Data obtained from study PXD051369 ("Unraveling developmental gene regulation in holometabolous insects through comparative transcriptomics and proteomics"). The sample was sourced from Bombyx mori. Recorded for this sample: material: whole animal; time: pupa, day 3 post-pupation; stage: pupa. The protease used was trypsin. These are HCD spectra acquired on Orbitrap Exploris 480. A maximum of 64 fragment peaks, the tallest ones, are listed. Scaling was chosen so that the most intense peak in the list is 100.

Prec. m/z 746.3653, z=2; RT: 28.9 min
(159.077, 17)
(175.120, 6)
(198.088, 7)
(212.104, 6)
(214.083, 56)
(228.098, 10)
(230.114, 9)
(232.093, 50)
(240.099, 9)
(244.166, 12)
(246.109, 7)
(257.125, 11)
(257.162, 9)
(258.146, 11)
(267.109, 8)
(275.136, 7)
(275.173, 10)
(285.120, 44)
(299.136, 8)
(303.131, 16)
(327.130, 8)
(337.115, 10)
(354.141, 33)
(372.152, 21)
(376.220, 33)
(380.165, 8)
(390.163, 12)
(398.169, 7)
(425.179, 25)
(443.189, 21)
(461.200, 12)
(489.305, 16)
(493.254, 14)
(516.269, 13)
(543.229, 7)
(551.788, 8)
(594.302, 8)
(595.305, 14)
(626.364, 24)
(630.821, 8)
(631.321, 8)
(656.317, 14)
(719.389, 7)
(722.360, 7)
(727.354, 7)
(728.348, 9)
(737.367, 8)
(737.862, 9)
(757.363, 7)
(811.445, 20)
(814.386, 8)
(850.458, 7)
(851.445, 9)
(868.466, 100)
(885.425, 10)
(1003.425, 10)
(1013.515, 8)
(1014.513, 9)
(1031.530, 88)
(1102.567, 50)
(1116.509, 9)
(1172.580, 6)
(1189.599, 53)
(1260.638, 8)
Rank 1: SGSASAYGGQHLTQK (near certain)
Calculated monoisotopic mass: 1490.7114 Da
Share of listed intensity explained: 75%
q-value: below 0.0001
From protein: Carboxylesterase (732947, Q1HQ05)
Residues: 144-158
Precursor neutral mass: 1490.716 Da
Order not shown by the fragments: S1-S3, G9-Q10, Q14-K15
Interpreted peaks: 159.077 -> int SA | 212.104 -> int TQ-H2O | 214.083 -> b3-H2O | 228.098 -> int SAS-H2O | 230.114 -> int TQ | 232.093 -> b3 | 246.109 -> int SAS | 257.162 -> y2-H2O | 258.146 -> y2-NH3 | 275.136 -> a4 | 275.173 -> y2 | 285.120 -> b4-H2O | 303.131 -> b4 | 372.152 -> b5-H2O | 376.220 -> y3 | 390.163 -> b5 | 443.189 -> b6-H2O | 461.200 -> b6 | 489.305 -> y4 | 516.269 -> y9++ | 551.788 -> y10++ | 595.305 -> y11++ | 626.364 -> y5 | 630.821 -> y12++ | 631.321 -> y12++ 13C | 811.445 -> y7 | 850.458 -> y8-H2O | 851.445 -> y8-NH3 | 868.466 -> y8 | 1003.425 -> b11 | 1013.515 -> y9-H2O | 1014.513 -> y9-NH3 | 1031.530 -> y9 | 1102.567 -> y10 | 1116.509 -> b12 | 1172.580 -> y11-NH3 | 1189.599 -> y11 | 1260.638 -> y12